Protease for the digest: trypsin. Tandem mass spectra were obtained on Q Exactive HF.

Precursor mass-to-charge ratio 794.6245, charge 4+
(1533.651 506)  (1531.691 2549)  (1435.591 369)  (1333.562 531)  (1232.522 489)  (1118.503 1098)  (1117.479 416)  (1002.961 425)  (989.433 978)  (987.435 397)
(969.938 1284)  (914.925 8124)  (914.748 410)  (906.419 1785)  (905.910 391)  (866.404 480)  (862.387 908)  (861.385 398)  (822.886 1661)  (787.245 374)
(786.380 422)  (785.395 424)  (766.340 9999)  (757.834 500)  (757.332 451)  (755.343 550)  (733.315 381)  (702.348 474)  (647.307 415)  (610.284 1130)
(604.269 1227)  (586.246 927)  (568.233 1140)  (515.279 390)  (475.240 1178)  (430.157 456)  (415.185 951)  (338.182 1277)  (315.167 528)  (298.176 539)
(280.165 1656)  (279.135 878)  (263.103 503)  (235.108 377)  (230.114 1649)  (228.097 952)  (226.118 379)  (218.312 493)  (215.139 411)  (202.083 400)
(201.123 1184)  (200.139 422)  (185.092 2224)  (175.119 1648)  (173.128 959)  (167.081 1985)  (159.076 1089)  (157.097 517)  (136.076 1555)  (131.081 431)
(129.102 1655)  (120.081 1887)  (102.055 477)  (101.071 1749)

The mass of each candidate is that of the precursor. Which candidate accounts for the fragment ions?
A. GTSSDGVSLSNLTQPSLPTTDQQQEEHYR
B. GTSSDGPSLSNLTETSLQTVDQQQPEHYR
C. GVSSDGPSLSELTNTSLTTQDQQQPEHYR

A = GTSSDGVSLSNLTQPSLPTTDQQQEEHYR. Series b and y, matched ions: 16 for A, 4 for B and 4 for C.

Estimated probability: 99%
Marked peaks: 175.119 -> y1, 338.182 -> y2, 475.240 -> y3, 733.315 -> y5, 861.385 -> y6, 989.433 -> y7, 1232.522 -> y9, 1333.562 -> y10, 1531.691 -> y12, 766.340 -> y12 2+, 822.886 -> y13 2+, 866.404 -> y14 2+, 914.925 -> y15 2+, 610.284 -> y15 3+, 159.076 -> b2, 604.269 -> b7, 757.332 -> y12-H2O 2+, 757.834 -> y12-NH3 2+, 905.910 -> y15-H2O 2+, 906.419 -> y15-NH3 2+, 969.938 -> y16-H2O 2+, 228.097 -> b3-H2O, 430.157 -> b5-H2O, 586.246 -> b7-H2O, 987.435 -> b11-H2O, 131.081 -> a2, 129.102 -> GV-CO internal, 157.097 -> GV internal, 167.081 -> PS-H2O internal, 173.128 -> SL-CO internal, 185.092 -> PS internal, 201.123 -> SL internal, 202.083 -> SN internal, 215.139 -> LT internal, 226.118 -> QP internal, 230.114 -> TQ internal, 280.165 -> PSL-H2O internal, 298.176 -> PSL internal, 315.167 -> LSN internal, 415.185 -> PTTD internal, 101.071 -> imm(Q), 102.055 -> imm(E), 136.076 -> imm(Y)